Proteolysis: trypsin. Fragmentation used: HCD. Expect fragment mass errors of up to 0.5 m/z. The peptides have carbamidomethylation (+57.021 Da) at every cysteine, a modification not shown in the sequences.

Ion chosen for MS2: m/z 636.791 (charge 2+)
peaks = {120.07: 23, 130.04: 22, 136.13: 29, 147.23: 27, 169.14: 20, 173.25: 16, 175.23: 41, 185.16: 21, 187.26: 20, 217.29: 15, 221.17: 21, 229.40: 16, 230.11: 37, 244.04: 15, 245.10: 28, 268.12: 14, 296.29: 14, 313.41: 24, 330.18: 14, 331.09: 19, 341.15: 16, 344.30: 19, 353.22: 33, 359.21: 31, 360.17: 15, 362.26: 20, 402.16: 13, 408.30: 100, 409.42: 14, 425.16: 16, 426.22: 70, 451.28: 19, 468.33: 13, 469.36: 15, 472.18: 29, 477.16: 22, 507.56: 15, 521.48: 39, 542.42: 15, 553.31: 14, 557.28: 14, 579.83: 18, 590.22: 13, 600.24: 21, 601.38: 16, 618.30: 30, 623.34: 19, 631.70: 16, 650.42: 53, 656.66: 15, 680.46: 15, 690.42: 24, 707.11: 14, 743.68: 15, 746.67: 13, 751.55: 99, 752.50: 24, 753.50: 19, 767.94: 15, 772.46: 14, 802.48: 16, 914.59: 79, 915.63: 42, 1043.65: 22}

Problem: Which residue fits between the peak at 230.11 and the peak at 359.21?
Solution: Taking the difference yields 129.10, in agreement with glutamate (E), residue mass 129.04.

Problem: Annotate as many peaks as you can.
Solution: 147.23: y1 +K; 408.30: y4 +GGF; 521.48: y5 +L; 650.42: y6 +E; 751.55: y7 +T; 914.59: y8 +Y; 1043.65: y9 +E; 579.83: y10^2 +D; 230.11: b3 +GGD; 359.21: b4 +E; 623.34: b6 +YT; 341.15: b4-18; 120.07: F immonium; 136.13: Y immonium; 409.42: y4 M+1; 752.50: y7 M+1; 915.63: y8 M+1

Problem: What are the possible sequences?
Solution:
* GGDEYTELGGFK [very strong, 99%]